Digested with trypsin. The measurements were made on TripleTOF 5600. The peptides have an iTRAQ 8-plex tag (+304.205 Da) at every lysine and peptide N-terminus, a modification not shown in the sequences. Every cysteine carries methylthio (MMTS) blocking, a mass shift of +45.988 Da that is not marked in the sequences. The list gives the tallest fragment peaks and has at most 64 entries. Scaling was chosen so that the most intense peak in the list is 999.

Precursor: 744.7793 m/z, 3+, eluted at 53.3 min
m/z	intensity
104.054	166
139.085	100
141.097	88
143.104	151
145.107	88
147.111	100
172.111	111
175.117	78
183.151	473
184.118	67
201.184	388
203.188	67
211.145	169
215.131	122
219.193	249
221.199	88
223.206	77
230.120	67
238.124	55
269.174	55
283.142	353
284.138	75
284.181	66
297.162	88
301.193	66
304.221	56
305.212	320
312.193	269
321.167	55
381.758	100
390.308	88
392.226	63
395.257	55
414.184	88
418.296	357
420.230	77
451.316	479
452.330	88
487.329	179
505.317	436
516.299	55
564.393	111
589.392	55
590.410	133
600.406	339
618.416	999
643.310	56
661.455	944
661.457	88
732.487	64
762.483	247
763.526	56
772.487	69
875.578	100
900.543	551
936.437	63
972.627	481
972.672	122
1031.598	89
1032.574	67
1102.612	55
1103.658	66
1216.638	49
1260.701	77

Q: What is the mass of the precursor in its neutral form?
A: 2231.316 Da, which is the difference m/z − 1.00728 multiplied by 3.

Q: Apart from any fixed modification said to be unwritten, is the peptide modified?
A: The answer is no.

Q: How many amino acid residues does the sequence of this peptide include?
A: It contains 16 residues.

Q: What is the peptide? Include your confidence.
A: ISLPGQMAGTPITPLK
How sure: secure, 99%
Close rivals: none

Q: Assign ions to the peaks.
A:
- 451.316: y1 +K
- 564.393: y2 +L
- 661.455: y3 +P
- 381.758: y4++ +T
- 875.578: y5 +I
- 972.627: y6 +P
- 418.296: b1 +I
- 618.416: b3 +SL
- 772.487: b5 +PG
- 900.543: b6 +Q
- 1031.598: b7 +M
- 1102.612: b8 +A
- 1260.701: b10 +GT
- 600.406: b3-H2O
- 390.308: a1
- 590.410: a3
- 183.151: int LP-CO
- 211.145: int LP
- 283.142: int PGQ
- 312.193: int TPI
- 104.054: immonium M
- 305.212: intact tag

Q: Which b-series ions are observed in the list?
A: b1, b3, b5, b6, b7, b8 and b10.

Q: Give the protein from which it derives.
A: Golgi reassembly-stacking protein 2 (GORASP2, Q9H8Y8), residues 213 to 228.